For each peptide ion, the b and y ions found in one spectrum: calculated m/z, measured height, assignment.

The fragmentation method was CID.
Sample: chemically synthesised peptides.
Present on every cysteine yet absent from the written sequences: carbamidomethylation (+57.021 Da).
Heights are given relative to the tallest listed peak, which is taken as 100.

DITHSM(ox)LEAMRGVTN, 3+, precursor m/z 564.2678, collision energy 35
Masse 229.118 Int. 6.4 "b2"; Masse 234.108 Int. 17.2 "y2"; Masse 234.116 Int. 17.2 "b4++"; Masse 330.166 Int. 6.8 "b3"
Masse 333.177 Int. 1.5 "y3"; Masse 339.174 Int. 1.7 "y6++"; Masse 374.692 Int. 4.1 "y7++"; Masse 390.198 Int. 6.9 "y4"
Masse 407.692 Int. 2.0 "b7++"; Masse 439.213 Int. 3.9 "y8++"; Masse 472.213 Int. 26.2 "b8++"; Masse 507.732 Int. 29.8 "b9++"
Masse 546.299 Int. 28.3 "y5"; Masse 554.257 Int. 10.6 "b5"; Masse 569.273 Int. 0.3 "y10++"; Masse 573.252 Int. 2.2 "b10++"
Masse 612.789 Int. 2.8 "y11++"; Masse 651.302 Int. 22.9 "b11++"; Masse 677.340 Int. 12.2 "y6"; Masse 681.319 Int. 8.8 "y12++"
Masse 701.292 Int. 11.2 "b6"; Masse 731.842 Int. 23.8 "y13++"; Masse 748.377 Int. 14.9 "y7"; Masse 779.871 Int. 100.0 "b14++"
Masse 788.385 Int. 7.7 "y14++"; Masse 814.376 Int. 4.6 "b7"; Masse 877.420 Int. 2.2 "y8"; Masse 943.419 Int. 2.0 "b8"
Masse 990.504 Int. 1.2 "y9"; Masse 1014.456 Int. 2.7 "b9"; Masse 1145.497 Int. 0.1 "b10"

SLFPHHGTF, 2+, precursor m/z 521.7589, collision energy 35
Masse 166.086 Int. 4.2 "y1"; Masse 201.123 Int. 5.7 "b2"; Masse 231.111 Int. 1.7 "y4++"; Masse 267.134 Int. 0.7 "y2"
Masse 299.640 Int. 0.7 "y5++"; Masse 324.155 Int. 0.2 "y3"; Masse 348.167 Int. 4.9 "y6++"; Masse 348.192 Int. 4.9 "b3"
Masse 360.185 Int. 0.6 "b6++"; Masse 388.696 Int. 0.3 "b7++"; Masse 421.701 Int. 26.1 "y7++"; Masse 439.219 Int. 100.0 "b8++"
Masse 445.245 Int. 0.3 "b4"; Masse 461.214 Int. 2.0 "y4"; Masse 478.243 Int. 3.3 "y8++"; Masse 582.303 Int. 0.6 "b5"
Masse 598.273 Int. 2.0 "y5"; Masse 695.326 Int. 20.3 "y6"; Masse 719.362 Int. 0.8 "b6"; Masse 776.384 Int. 0.6 "b7"
Masse 842.394 Int. 9.2 "y7"; Masse 877.432 Int. 7.5 "b8"; Masse 955.478 Int. 0.1 "y8"

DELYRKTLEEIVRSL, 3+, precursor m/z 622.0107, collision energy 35
Masse 188.121 Int. 0.2 "y3++"; Masse 219.134 Int. 2.7 "y2"; Masse 245.077 Int. 36.4 "b2"; Masse 294.197 Int. 2.4 "y5++"
Masse 339.166 Int. 0.6 "b5++"; Masse 358.161 Int. 11.5 "b3"; Masse 375.235 Int. 19.2 "y3"; Masse 403.214 Int. 1.8 "b6++"
Masse 423.240 Int. 13.1 "y7++"; Masse 453.738 Int. 18.3 "b7++"; Masse 474.303 Int. 61.4 "y4"; Masse 510.280 Int. 8.0 "b8++"
Masse 521.224 Int. 11.2 "b4"; Masse 530.306 Int. 4.4 "y9++"; Masse 574.801 Int. 14.1 "b9++"; Masse 587.388 Int. 60.8 "y5"
Masse 594.353 Int. 18.8 "y10++"; Masse 639.322 Int. 11.3 "b10++"; Masse 672.404 Int. 26.7 "y11++"; Masse 677.325 Int. 11.9 "b5"
Masse 695.864 Int. 15.9 "b11++"; Masse 716.430 Int. 91.2 "y6"; Masse 745.398 Int. 17.6 "b12++"; Masse 753.936 Int. 97.8 "y12++"
Masse 805.420 Int. 36.7 "b6"; Masse 810.478 Int. 100.0 "y13++"; Masse 823.449 Int. 7.6 "b13++"; Masse 845.473 Int. 65.1 "y7"
Masse 866.965 Int. 10.3 "b14++"; Masse 874.999 Int. 1.5 "y14++"; Masse 906.468 Int. 5.5 "b7"; Masse 958.557 Int. 18.7 "y8"
Masse 1019.552 Int. 4.7 "b8"; Masse 1059.604 Int. 4.2 "y9"; Masse 1148.595 Int. 1.9 "b9"; Masse 1187.699 Int. 0.8 "y10"
Masse 1277.637 Int. 0.9 "b10"

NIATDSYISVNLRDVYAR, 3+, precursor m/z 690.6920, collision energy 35
Masse 205.113 Int. 0.1 "y3++"; Masse 228.134 Int. 3.0 "b2"; Masse 246.156 Int. 0.1 "y2"; Masse 299.171 Int. 1.6 "b3"
Masse 312.161 Int. 0.1 "y5++"; Masse 390.212 Int. 0.2 "y6++"; Masse 400.219 Int. 0.8 "b4"; Masse 409.219 Int. 0.3 "y3"
Masse 503.775 Int. 1.0 "y8++"; Masse 508.288 Int. 0.6 "y4"; Masse 515.246 Int. 0.8 "b5"; Masse 553.309 Int. 1.8 "y9++"
Masse 596.825 Int. 1.5 "y10++"; Masse 602.278 Int. 0.7 "b6"; Masse 653.367 Int. 3.8 "y11++"; Masse 734.899 Int. 2.2 "y12++"
Masse 765.341 Int. 1.1 "b7"; Masse 778.415 Int. 3.1 "y13++"; Masse 779.416 Int. 1.9 "y6"; Masse 831.428 Int. 1.0 "b15++"
Masse 835.928 Int. 6.2 "y14++"; Masse 878.425 Int. 0.9 "b8"; Masse 886.452 Int. 18.0 "y15++"; Masse 892.500 Int. 0.5 "y7"
Masse 912.960 Int. 6.2 "b16++"; Masse 921.971 Int. 100.0 "y16++"; Masse 948.479 Int. 0.8 "b17++"; Masse 965.457 Int. 0.4 "b9"
Masse 978.513 Int. 0.7 "y17++"; Masse 1006.543 Int. 0.2 "y8"; Masse 1064.526 Int. 0.3 "b10"; Masse 1105.611 Int. 0.1 "y9"
Masse 1178.569 Int. 0.1 "b11"

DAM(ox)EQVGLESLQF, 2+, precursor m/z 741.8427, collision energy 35
Masse 294.145 Int. 15.8 "y2"; Masse 334.107 Int. 3.7 "b3"; Masse 407.229 Int. 2.9 "y3"; Masse 463.149 Int. 10.3 "b4"
Masse 494.261 Int. 25.1 "y4"; Masse 591.208 Int. 28.8 "b5"; Masse 623.304 Int. 56.2 "y5"; Masse 690.276 Int. 100.0 "b6"
Masse 736.388 Int. 0.1 "y6"; Masse 747.298 Int. 1.5 "b7"; Masse 793.409 Int. 90.6 "y7"; Masse 860.382 Int. 72.2 "b8"
Masse 892.477 Int. 36.1 "y8"; Masse 989.424 Int. 60.1 "b9"; Masse 1020.536 Int. 10.3 "y9"; Masse 1076.456 Int. 9.7 "b10"
Masse 1149.579 Int. 3.0 "y10"; Masse 1189.541 Int. 16.4 "b11"; Masse 1296.614 Int. 0.1 "y11"; Masse 1317.599 Int. 4.2 "b12"
Masse 1367.651 Int. 0.1 "y12"